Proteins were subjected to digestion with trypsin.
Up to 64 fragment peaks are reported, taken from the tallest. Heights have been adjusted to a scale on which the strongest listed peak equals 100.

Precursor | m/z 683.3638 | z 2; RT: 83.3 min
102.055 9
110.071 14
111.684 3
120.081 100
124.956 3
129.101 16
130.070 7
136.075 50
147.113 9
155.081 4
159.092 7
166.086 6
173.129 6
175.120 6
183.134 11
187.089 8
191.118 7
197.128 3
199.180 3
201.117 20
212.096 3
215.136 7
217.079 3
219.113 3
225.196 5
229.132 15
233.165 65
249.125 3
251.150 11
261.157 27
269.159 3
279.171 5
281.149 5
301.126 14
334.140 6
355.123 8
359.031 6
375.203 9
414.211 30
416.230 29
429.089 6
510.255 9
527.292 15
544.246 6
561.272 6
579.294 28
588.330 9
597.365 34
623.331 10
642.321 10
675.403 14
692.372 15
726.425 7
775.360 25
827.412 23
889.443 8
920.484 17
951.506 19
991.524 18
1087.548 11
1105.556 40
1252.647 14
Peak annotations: 166.086 y1 +F | 279.171 y2 +L | 416.230 y3 +H | 579.294 y4 +Y | 692.372 y5 +I | 920.484 y7 +DI | 991.524 y8 +A | 1105.556 y9 +N | 1252.647 y10 +F | 261.157 b2 +IF | 375.203 b3 +N | 561.272 b5 +AD | 1087.548 b9 | 544.246 b5-17 | 233.165 a2 | 251.150 internal HL | 414.211 internal IYH | 110.071 Imm-H | 120.081 Imm-F | 136.075 Imm-Y
Matches: {"IFNADIIYHLF": "99%"}
Mods: none | Molecular formula: C68H96N14O16 | Mass error: +0.1 ppm | Intensity explained: 56% | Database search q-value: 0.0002 | Measured neutral mass: 1364.713 Da | Specificity: one end was not made by the enzyme | Residues the ladder does not order: none